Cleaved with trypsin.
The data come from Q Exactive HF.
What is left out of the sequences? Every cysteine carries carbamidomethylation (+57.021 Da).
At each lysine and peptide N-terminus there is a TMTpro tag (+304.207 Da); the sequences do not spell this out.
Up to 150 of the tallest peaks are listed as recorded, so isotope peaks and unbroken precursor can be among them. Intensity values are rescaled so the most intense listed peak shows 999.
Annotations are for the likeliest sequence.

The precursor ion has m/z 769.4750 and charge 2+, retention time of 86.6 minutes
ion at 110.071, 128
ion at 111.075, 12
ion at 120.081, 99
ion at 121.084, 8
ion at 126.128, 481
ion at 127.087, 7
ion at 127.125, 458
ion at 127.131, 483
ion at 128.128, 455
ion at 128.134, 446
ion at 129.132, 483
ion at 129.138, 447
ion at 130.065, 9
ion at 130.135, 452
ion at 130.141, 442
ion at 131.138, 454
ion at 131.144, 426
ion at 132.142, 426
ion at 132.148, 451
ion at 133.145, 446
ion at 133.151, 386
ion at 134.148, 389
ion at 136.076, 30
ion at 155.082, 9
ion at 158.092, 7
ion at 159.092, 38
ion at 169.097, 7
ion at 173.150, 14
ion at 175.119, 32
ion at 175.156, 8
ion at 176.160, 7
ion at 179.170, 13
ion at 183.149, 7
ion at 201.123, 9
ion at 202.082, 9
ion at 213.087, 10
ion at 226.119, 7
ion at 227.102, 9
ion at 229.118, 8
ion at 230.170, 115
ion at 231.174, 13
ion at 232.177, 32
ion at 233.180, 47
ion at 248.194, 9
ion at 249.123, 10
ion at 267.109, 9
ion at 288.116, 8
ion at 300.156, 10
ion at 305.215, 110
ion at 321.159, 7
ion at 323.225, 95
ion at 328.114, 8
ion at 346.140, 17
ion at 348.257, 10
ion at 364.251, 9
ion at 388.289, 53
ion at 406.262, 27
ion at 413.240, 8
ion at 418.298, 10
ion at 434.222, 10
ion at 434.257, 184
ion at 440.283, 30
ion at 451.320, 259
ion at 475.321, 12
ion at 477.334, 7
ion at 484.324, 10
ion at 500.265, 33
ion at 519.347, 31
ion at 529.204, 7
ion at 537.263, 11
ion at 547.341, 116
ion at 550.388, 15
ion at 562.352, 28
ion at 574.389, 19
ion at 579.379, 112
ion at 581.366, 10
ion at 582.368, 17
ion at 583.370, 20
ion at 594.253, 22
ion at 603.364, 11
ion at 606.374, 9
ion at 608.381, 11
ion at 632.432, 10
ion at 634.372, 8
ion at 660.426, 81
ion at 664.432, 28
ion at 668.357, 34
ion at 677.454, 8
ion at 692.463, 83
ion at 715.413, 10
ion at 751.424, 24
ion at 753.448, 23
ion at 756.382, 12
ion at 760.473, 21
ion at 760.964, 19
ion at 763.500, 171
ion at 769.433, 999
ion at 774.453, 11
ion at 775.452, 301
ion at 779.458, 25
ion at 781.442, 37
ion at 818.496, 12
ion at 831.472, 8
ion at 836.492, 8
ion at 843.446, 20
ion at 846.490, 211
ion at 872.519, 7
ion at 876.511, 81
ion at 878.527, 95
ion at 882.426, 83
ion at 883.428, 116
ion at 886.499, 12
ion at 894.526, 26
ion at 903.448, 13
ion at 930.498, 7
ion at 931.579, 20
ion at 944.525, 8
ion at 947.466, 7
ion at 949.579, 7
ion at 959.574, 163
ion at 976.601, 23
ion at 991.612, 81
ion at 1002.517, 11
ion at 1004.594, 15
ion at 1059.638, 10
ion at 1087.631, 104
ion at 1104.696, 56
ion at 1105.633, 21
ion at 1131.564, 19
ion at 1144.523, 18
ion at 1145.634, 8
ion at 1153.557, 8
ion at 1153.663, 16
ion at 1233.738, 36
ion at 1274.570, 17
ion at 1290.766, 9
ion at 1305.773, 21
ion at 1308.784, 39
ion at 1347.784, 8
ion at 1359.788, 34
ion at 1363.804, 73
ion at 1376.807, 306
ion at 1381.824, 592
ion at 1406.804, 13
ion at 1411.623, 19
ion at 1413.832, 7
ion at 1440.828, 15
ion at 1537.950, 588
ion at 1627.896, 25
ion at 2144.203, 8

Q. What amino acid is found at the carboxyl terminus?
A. K = lysine.

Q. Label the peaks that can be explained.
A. 451.320 = y1 +K, 579.379 = y2 +Q, 692.463 = y3 +L, 763.500 = y4 +A, 878.527 = y5 +D, 991.612 = y6 +L, 1104.696 = y7 +I, 434.257 = b1 +E, 547.341 = b2 +I, 660.426 = b3 +L, 775.452 = b4 +D, 846.490 = b5 +A, 959.574 = b6 +L, 1087.631 = b7 +Q, 562.352 = y2-NH3, 406.262 = a1, 519.347 = a2, 632.432 = a3, 818.496 = a5, 931.579 = a6, 1059.638 = a7, 760.473 = prec-H2O²⁺, 760.964 = prec-NH3²⁺, 1537.950 = prec, 300.156 = int LDA, 413.240 = int ILDA, 305.215 = tag ion, 126.128 = tag reporter, 127.125 = tag reporter, 127.131 = tag reporter, 128.128 = tag reporter, 128.134 = tag reporter, 129.132 = tag reporter, 129.138 = tag reporter, 130.135 = tag reporter, 130.141 = tag reporter, 131.138 = tag reporter, 131.144 = tag reporter, 132.142 = tag reporter, 132.148 = tag reporter, 133.145 = tag reporter, 133.151 = tag reporter, 134.148 = tag reporter

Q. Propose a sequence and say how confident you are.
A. EILDALQK
P(correct): 99%
Other contenders: none found

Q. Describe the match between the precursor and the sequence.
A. We calculate m/z 769.4759, so the error is -1.2 ppm.

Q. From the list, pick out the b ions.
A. b1, b2, b3, b4, b5, b6 and b7.